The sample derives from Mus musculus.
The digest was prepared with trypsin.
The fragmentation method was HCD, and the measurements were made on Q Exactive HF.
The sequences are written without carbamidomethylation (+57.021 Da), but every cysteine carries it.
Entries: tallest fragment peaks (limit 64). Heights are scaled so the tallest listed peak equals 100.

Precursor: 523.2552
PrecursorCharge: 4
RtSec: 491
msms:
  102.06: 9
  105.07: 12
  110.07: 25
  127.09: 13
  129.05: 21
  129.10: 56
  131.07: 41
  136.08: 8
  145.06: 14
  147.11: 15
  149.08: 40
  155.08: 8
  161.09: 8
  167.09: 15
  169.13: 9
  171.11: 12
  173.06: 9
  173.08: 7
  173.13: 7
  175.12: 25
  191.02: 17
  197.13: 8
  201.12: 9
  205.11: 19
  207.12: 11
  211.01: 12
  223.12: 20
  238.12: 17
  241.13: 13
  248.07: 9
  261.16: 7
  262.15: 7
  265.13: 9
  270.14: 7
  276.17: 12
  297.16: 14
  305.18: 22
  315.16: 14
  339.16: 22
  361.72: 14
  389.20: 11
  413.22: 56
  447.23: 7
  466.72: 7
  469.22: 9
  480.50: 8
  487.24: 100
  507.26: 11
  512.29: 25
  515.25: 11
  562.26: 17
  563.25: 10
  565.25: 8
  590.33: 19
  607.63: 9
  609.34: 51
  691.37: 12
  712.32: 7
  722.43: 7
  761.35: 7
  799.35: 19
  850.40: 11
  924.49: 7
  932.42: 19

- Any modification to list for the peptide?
  The answer is no.

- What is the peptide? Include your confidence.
  DGPGDDRHSTKSDLPVHTR, 99%

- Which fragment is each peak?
  110.07 = Imm-H, 145.06 = a2+, 173.06 = b2+, 175.12 = y1+, 207.12 = y3++, 276.17 = y2+, 305.18 = y5++, 361.72 = y6++, 512.29 = y4+, 607.63 = y16+++, 609.34 = y5+, 722.43 = y6+, 924.49 = y8+

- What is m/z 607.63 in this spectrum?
  Ion: y16+++. m/z: 607.63. Corresponds to the last 16 residues (GDDRHSTKSDLPVHTR), charge 3+.

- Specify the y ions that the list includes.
  y1, y2, y3, y4, y5, y6, y8 and y16.

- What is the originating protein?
  Centrosomal protein of 170 kDa protein B (Cep170b, Q80U49), residues 329 to 347.